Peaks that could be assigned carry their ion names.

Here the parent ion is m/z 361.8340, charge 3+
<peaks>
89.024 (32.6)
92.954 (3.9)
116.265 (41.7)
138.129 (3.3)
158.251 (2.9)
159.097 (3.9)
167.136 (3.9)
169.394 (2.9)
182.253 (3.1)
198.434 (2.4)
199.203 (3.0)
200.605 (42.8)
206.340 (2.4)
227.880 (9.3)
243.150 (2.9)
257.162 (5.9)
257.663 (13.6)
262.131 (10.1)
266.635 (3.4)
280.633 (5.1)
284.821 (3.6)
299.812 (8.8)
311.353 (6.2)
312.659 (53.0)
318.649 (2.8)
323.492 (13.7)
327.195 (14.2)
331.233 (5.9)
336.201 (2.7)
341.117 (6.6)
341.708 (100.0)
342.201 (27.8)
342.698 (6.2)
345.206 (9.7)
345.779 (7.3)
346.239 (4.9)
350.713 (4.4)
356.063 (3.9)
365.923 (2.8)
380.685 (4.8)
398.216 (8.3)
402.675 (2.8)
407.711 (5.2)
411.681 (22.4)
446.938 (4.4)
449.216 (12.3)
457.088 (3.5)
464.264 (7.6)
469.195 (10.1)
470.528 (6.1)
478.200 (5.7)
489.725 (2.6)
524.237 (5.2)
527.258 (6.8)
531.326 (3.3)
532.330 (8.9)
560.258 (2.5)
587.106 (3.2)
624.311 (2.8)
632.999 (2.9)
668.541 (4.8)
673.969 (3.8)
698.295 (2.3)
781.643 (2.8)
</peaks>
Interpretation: no peptide assigned

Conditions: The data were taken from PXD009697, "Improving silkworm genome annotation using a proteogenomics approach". Origin (species): Bombyx mori. Digestion was done with trypsin. The peptides were measured on LTQ Orbitrap.